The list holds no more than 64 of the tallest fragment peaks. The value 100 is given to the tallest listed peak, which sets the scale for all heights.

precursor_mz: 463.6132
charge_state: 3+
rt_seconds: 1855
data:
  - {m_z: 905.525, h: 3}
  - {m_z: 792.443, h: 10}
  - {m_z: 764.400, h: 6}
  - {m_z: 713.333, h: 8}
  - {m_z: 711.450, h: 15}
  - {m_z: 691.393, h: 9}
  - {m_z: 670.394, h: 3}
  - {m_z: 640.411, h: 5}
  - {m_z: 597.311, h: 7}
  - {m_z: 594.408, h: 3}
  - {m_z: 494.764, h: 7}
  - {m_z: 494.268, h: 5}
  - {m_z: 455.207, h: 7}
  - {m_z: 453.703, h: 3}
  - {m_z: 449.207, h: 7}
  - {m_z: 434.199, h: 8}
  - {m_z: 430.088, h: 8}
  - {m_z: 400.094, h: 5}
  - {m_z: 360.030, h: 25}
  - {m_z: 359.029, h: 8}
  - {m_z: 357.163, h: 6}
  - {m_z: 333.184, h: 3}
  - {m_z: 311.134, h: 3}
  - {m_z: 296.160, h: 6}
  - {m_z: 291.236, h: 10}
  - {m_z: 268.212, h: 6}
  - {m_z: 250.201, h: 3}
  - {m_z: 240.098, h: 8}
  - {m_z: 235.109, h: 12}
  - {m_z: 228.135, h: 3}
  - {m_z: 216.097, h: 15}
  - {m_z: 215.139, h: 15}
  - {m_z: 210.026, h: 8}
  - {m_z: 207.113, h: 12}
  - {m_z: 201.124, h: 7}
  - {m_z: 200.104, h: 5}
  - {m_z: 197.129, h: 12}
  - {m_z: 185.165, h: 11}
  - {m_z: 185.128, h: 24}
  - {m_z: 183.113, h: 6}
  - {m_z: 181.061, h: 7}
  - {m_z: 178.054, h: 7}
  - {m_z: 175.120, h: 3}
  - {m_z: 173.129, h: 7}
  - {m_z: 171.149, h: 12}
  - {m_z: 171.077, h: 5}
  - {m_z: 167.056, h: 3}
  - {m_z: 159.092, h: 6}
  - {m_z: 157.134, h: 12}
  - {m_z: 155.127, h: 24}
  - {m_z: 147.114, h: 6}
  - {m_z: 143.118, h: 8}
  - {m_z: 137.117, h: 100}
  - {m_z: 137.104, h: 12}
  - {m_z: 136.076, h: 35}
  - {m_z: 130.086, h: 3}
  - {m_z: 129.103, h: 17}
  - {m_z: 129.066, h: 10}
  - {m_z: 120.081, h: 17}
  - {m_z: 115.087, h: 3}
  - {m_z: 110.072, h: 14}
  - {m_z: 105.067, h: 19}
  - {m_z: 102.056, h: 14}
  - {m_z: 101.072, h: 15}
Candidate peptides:
* LK[+8.0142]YALTGDEVK[+8.0142]K[+8.0142] | 80%
Observed mass: 1387.818 Da
Assignments: 155.13 [y1], 291.24 [y2], 691.39 [y6], 792.44 [y7], 905.53 [y8], 250.20 [b2], 137.12 [y1-H2O], 102.06 [immonium E], 136.08 [immonium Y]

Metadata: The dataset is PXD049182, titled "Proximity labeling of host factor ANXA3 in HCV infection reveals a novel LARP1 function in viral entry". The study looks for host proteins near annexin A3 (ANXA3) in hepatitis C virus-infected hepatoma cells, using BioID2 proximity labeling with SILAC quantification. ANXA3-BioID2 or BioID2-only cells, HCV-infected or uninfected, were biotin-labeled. Experimental condition: organism: Homo sapiens; hepatitis C virus; strain: Huh7.5; material: cell lysate streptavidin pull-down; extract: biotinylated proteins, streptavidin enrichment, in-gel trypsin digest. The peptides come from proteins digested with trypsin. Mass spectrometer: Q Exactive. Fragmentation method: HCD.